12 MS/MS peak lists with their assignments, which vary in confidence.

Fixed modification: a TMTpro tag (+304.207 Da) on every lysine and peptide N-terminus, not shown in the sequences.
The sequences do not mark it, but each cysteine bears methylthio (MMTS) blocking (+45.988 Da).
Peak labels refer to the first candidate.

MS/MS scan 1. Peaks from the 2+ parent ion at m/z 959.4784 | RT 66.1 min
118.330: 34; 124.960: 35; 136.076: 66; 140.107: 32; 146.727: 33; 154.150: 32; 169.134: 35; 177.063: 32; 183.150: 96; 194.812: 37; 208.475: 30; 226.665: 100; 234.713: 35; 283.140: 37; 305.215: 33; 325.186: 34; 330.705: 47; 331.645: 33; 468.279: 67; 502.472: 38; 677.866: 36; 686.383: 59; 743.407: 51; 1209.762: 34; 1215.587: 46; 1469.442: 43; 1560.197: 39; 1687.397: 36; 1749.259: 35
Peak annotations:
ion	m/z
Imm-Y	136.08
tag ion	305.22
internal-PLN	325.19
b1	468.28
b3	686.38
b4	743.41
b8	1215.59
Candidates:
  YAFGQETNVPLNNF: tentative, 50%
Measured neutral mass: 1916.942 Da

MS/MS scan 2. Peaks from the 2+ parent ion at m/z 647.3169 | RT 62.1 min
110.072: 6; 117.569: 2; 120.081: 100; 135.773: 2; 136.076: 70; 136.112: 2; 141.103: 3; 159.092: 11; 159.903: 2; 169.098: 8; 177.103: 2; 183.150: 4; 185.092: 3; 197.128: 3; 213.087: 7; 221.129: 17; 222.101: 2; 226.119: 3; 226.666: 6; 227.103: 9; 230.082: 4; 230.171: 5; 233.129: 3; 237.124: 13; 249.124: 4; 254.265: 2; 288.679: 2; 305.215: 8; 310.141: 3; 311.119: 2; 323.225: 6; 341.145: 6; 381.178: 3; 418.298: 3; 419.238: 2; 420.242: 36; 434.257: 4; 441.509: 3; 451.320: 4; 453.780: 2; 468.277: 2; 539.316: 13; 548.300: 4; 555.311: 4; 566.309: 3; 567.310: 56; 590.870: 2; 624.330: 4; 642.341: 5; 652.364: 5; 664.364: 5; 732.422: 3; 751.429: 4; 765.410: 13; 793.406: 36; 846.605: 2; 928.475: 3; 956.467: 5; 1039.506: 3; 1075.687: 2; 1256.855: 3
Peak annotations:
ion	m/z
Imm-F	120.08
Imm-Y	136.08
internal-TF-CO	221.13
internal-PE	227.10
y2	237.12
internal-TF	249.12
tag ion	305.22
b1	420.24
a2	539.32
b2	567.31
b3	664.36
a4	765.41
b4	793.41
a5	928.48
b5	956.47
b6-H2O	1039.51
Candidates:
  DFPEYTFA: firm, 98%
Protein: Protein disulfide-isomerase A4 (PDIA4, P13667) | Species: Homo sapiens | Measured neutral mass: 1292.619 Da | Specificity: one end was not made by the enzyme | Residues whose order the peaks leave open: F7-A8

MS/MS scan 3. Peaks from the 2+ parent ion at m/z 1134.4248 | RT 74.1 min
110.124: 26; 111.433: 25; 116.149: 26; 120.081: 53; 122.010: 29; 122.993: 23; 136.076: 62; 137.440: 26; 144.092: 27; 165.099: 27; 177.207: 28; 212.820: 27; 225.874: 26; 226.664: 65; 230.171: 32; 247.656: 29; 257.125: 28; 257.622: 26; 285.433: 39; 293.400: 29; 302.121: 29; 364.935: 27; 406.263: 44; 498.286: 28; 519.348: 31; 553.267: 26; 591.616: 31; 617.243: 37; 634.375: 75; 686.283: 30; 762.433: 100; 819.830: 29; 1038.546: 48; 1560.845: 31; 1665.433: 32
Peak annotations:
ion	m/z
Imm-F	120.08
Imm-Y	136.08
b1	406.26
b2	519.35
b3	634.38
b4	762.43
b6	1038.55
Candidates:
  TIDQFEYDGCDNCDAY: fair, 80%
Measured neutral mass: 2266.835 Da

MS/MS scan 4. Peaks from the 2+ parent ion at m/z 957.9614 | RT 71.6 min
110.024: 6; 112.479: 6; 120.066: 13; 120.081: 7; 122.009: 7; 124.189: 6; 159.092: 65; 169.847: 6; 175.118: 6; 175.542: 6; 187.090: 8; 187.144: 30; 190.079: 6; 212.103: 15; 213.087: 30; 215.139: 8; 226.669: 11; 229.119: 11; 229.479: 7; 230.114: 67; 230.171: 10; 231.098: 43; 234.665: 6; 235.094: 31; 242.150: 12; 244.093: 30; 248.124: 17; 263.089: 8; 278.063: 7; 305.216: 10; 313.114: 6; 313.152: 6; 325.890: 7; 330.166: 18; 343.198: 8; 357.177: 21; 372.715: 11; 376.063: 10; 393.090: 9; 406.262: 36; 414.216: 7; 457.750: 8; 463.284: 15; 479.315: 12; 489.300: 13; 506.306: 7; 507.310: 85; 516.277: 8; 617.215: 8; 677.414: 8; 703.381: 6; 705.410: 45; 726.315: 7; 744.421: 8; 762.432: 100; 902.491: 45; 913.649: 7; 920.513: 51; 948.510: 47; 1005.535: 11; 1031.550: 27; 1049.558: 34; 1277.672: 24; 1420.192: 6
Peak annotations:
ion	m/z
y1	120.07
Imm-W	159.09
internal-TL-CO	187.14
internal-TL	215.14
internal-LD	229.12
y2-H2O	230.11
y2-NH3	231.10
internal-CI-CO	235.09
internal-IQ	242.15
internal-DQ	244.09
y2	248.12
internal-CI	263.09
internal-QC	278.06
tag ion	305.22
internal-TLD	330.17
y3-H2O	343.20
internal-LDQ	357.18
internal-DQC	393.09
b1	406.26
a2	479.32
b2-H2O	489.30
b2	507.31
a4	677.41
b4	705.41
b5-H2O	744.42
b5	762.43
a6	920.51
b6	948.51
b7-H2O	1031.55
b7	1049.56
b9	1277.67
Candidates:
  TTPTGWTLDQCIQT: firm, 99%
Protein: Creatine kinase U-type, mitochondrial (CKMT1A, P12532) | Species: Homo sapiens | Measured neutral mass: 1913.908 Da | Specificity: one end was not made by the enzyme | Residues whose order the peaks leave open: P3-T4, L8-D9, Q10-I12

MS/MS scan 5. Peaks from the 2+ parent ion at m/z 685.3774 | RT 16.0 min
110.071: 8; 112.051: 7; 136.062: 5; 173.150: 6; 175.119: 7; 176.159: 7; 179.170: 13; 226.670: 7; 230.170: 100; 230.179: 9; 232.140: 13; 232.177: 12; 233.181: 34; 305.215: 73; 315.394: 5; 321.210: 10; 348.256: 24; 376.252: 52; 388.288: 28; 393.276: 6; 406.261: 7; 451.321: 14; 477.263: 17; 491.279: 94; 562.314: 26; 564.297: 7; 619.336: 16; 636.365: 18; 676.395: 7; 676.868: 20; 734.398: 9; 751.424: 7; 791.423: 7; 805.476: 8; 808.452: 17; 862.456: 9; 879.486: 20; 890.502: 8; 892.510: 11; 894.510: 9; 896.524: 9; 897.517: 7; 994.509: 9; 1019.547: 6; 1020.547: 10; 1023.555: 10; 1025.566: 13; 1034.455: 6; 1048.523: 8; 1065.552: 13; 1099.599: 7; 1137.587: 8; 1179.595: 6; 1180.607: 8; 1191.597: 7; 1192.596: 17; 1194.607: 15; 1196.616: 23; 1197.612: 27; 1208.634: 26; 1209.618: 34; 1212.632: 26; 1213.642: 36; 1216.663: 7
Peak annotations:
ion	m/z
tag ion	305.22
a1	348.26
b1	376.25
b2	491.28
b3	562.31
b4	619.34
internal-DAGK	676.40
prec-NH3^2+	676.87
y4-NH3	734.40
y4	751.42
y5-NH3	791.42
y5	808.45
y6-NH3	862.46
y6	879.49
y7	994.51
Candidates:
  ADAGKEGN: good, 95%
Protein: Non-histone chromosomal protein HMG-17 (HMGN2, P05204) | Species: Homo sapiens | Measured neutral mass: 1368.740 Da | Specificity: one end was not made by the enzyme | Residues whose order the peaks leave open: K5-N8

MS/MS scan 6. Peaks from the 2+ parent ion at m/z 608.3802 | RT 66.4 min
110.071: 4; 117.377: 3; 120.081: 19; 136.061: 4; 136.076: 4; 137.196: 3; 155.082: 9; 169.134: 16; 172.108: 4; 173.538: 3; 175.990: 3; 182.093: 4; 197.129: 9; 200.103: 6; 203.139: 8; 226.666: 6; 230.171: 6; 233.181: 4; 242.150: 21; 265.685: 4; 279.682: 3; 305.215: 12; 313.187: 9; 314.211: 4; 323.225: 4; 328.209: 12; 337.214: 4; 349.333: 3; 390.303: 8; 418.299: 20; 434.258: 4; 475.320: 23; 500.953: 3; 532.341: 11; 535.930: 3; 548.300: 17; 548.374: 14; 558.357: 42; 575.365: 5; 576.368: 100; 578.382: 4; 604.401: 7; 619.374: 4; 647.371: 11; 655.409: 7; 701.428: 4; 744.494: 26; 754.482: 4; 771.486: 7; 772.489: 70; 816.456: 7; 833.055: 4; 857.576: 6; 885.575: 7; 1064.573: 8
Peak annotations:
ion	m/z
internal-PV-CO	169.13
internal-QA-CO	172.11
internal-PV	197.13
internal-QA	200.10
y2	203.14
internal-LQ	242.15
tag ion	305.22
y3-H2O	313.19
a1	390.30
b1	418.30
b2	475.32
a3	548.37
b3-H2O	558.36
b3	576.37
b4-H2O	655.41
a5	744.49
b5-H2O	754.48
b5	772.49
a6	857.58
b6	885.58
Candidates:
  LGTPVLQAL: firm, 99%
Protein: Phosphoenolpyruvate carboxykinase [GTP], mitochondrial (PCK2, Q16822) | Species: Homo sapiens | Measured neutral mass: 1214.746 Da | Specificity: one end was not made by the enzyme | Residues whose order the peaks leave open: P4-V5, A8-L9

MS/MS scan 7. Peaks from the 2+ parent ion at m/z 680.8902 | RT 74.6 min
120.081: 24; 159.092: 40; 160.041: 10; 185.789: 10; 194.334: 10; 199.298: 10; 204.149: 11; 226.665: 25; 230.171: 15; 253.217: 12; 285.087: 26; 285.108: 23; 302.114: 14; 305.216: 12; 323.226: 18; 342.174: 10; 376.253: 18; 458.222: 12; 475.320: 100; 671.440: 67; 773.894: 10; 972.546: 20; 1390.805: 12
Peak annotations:
ion	m/z
Imm-W	159.09
internal-WD	302.11
tag ion	305.22
b1	376.25
b2	475.32
b4	671.44
b6	972.55
Candidates:
  AVPVWDVLAS: fair, 65%
Measured neutral mass: 1359.766 Da

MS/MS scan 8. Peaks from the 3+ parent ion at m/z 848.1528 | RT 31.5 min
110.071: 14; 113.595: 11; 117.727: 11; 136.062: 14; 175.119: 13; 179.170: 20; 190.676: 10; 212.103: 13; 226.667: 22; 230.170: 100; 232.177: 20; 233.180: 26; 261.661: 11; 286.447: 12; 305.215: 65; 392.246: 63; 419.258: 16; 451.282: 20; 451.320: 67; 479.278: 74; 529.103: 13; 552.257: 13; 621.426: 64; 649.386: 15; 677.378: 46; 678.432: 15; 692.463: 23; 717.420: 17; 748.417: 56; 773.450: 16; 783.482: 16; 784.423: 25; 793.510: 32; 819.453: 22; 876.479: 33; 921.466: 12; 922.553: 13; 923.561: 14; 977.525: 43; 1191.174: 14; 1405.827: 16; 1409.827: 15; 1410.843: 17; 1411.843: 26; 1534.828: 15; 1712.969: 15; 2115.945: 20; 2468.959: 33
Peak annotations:
ion	m/z
internal-PN	212.10
tag ion	305.22
b1	392.25
a2	451.28
y1	451.32
b2	479.28
y3	621.43
a4	649.39
b4	677.38
y4	692.46
b5	748.42
internal-PNKE	773.45
y9^2+	783.48
y5	793.51
b6	819.45
b7	876.48
y6	922.55
y6 M+1	923.56
b8	977.53
Candidates:
  SSPTAAGTPNKETAGLK: firm, 99%
Protein: Caldesmon (CALD1, Q05682) | Species: Homo sapiens | Measured neutral mass: 2541.437 Da | Specificity: one end was not made by the enzyme | Residues whose order the peaks leave open: P3-T4, P9-K11, G15-L16

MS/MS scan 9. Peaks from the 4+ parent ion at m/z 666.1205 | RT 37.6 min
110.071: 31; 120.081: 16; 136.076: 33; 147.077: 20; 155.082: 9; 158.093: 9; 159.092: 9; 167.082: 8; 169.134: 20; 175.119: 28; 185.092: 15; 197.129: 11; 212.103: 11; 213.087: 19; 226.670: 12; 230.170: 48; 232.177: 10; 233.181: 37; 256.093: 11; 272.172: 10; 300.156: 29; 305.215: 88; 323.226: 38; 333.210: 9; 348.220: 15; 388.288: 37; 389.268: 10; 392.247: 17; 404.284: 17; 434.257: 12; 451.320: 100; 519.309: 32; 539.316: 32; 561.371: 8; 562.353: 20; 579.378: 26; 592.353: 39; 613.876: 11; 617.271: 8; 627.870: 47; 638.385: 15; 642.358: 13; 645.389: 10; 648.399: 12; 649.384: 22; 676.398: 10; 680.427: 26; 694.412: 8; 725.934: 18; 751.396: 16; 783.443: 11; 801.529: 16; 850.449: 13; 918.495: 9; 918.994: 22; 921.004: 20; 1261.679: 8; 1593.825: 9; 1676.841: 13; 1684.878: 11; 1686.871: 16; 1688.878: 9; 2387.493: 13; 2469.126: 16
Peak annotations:
ion	m/z
Imm-F	120.08
tag ion	305.22
b1	392.25
y1	451.32
b2	539.32
y2-H2O	561.37
y2-NH3	562.35
y2	579.38
b5^2+	592.35
b6^2+	627.87
internal-PDK	645.39
b7^2+	676.40
y3	680.43
b8^2+	725.93
b4	751.40
b9^2+	783.44
b12-NH3^2+	918.50
b12-NH3^2+ M+1	918.99
Candidates:
  SFPDKAPVN(deam)GTEQTQK with an M+1 precursor: good, 90%
Protein: Tight junction protein 1 (TJP1, Q07157) | Species: Homo sapiens | Measured neutral mass: 2660.453 Da (M+1 peak) | Residues whose order the peaks leave open: P3-D4, G10-Q13

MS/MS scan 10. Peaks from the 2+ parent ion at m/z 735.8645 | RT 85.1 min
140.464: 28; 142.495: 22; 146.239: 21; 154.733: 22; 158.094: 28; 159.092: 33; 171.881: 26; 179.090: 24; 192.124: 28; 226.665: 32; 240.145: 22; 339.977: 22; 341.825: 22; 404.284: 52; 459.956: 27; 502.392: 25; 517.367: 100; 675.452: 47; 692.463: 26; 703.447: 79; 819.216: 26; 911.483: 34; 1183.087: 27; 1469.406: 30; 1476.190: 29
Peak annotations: no ion series assigned
Candidates: no confident match
Measured neutral mass: 1469.714 Da

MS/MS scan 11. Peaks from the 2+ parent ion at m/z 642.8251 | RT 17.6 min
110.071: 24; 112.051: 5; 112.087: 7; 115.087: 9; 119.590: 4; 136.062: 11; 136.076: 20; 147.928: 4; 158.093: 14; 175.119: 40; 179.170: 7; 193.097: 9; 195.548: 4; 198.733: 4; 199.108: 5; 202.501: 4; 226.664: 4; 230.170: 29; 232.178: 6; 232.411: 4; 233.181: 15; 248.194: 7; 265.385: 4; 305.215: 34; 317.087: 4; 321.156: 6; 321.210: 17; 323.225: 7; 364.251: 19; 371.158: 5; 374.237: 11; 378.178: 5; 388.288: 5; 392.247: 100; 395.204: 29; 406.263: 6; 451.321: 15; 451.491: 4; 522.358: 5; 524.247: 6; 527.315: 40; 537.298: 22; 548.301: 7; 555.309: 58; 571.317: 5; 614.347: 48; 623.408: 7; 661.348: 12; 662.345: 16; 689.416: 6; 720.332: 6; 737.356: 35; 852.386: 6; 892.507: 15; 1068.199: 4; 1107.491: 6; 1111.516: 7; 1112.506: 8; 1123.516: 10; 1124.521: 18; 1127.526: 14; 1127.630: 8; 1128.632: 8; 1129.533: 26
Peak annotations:
ion	m/z
Imm-R-NH3	112.09
Imm-Y	136.08
y1-NH3	158.09
y1	175.12
tag ion	305.22
y2-NH3	321.16
y3-NH3	378.18
y3	395.20
y4	524.25
b2	548.30
b3	662.35
y6-NH3	720.33
y6	737.36
y7	852.39
Candidates:
  QDNVEGYR: firm, 99%
Protein: Nucleoprotein TPR (TPR, P12270) | Species: Homo sapiens | Measured neutral mass: 1283.636 Da | Specificity: one end was not made by the enzyme | Residues whose order the peaks leave open: G6-Y7

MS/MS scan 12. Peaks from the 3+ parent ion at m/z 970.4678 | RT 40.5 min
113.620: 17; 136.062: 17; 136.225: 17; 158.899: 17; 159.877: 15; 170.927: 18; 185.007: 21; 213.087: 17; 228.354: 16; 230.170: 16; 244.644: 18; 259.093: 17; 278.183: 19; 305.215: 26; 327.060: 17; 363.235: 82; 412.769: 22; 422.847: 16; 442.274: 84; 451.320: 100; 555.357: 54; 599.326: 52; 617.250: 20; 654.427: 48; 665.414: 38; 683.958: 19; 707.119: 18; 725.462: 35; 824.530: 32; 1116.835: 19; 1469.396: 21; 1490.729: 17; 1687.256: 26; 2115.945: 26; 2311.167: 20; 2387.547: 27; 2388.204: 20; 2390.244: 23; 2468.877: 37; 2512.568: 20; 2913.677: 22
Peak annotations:
ion	m/z
internal-EE	259.09
b2^2+	278.18
tag ion	305.22
b4^2+	363.24
b5^2+	412.77
b1	442.27
y1	451.32
b2	555.36
b8^2+	599.33
b3	654.43
y3	665.41
b4	725.46
b5	824.53
b16	2115.95
Candidates:
  HLVAVEEDAESEDEEEEDVK: good, 90%
Protein: Nucleophosmin (NPM1, P06748) | Species: Homo sapiens | Measured neutral mass: 2908.382 Da | Specificity: one end was not made by the enzyme | Residues whose order the peaks leave open: E6-D8, A9-E16, D18-V19

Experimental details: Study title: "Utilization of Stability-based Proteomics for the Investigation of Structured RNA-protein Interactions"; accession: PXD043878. Organism(s): Homo sapiens. Sample details: strain: LNCaP; material: nuclear lysate. Peptides were produced with trypsin as the protease. The instrument in this experiment was Orbitrap Exploris 480; ions were fragmented by HCD.